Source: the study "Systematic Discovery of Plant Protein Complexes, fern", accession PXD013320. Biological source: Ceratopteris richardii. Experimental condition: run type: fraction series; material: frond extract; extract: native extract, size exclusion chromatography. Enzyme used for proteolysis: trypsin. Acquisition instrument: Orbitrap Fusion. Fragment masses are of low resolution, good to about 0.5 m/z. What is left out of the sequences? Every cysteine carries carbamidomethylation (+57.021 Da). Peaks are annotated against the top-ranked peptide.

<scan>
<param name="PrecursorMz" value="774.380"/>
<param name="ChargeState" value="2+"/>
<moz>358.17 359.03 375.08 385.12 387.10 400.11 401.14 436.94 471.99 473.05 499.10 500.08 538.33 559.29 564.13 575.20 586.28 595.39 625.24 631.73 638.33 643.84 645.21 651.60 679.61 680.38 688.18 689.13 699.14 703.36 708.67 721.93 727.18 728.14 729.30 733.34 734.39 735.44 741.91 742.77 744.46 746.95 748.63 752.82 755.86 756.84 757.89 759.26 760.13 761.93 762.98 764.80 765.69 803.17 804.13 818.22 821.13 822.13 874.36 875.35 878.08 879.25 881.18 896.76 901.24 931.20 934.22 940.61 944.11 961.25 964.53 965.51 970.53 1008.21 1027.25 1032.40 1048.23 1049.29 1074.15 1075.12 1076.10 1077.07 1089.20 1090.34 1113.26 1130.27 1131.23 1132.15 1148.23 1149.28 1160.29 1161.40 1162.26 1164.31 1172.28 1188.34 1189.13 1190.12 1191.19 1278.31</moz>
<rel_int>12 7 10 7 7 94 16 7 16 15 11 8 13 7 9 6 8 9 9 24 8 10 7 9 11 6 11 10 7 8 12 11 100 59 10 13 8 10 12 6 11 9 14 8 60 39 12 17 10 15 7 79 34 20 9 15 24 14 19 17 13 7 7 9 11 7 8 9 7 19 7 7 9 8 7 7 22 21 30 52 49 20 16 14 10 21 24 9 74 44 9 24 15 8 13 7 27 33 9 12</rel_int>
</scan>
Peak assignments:
400.11	y3 +PQR
499.10	y4 +V
727.18	y6 +PM
874.36	y7 +F
961.25	y8 +S
1048.23	y9 +S
1278.31	y11 +DD
385.12	b4
821.13	b8
1148.23	b11 +PMV
803.17	b8-H2O
1130.27	b11-H2O
401.14	y3 M+1
728.14	y6 M+1
804.13	b8-H2O M+1
822.13	b8 M+1
1149.28	b11 M+1
Possible peptides:
* IGVDDSSFPMVPQR - near certain
Calculated mass: 1546.7450 Da | Explained intensity: 32% | Cleavages seen: 8 of 13 | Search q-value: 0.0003 | Species: Ceratopteris richardii | Precursor neutral mass: 1546.745 Da | Stretches of unproven order: I1-V3, P9-M10, P12-R14